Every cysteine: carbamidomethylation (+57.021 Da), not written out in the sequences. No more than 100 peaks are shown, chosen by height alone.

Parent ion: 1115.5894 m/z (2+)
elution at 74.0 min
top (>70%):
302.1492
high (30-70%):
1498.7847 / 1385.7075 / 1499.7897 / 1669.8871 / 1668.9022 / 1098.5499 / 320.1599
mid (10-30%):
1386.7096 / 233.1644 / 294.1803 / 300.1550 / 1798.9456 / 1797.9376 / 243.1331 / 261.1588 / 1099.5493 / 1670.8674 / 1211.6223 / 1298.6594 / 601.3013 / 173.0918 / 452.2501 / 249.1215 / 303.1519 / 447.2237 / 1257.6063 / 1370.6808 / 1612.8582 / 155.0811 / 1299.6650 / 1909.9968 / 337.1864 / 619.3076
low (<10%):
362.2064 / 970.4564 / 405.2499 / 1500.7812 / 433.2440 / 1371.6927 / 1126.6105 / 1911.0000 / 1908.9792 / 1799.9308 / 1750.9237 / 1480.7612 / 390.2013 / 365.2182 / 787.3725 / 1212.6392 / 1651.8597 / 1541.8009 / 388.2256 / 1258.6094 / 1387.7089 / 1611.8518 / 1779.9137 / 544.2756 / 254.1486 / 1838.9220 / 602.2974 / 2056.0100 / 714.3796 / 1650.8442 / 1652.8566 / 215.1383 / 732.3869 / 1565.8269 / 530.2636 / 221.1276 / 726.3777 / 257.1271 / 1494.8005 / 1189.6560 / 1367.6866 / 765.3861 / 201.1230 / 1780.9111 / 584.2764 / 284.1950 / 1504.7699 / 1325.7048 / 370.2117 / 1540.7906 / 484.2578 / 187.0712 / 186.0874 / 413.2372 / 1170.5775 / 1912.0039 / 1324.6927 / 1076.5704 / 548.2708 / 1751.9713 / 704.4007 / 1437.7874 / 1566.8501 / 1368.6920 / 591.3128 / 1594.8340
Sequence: no reliable match
Observed mass: 2229.164 Da

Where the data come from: The enzyme used for digestion was trypsin. For these spectra the fragmentation method was HCD.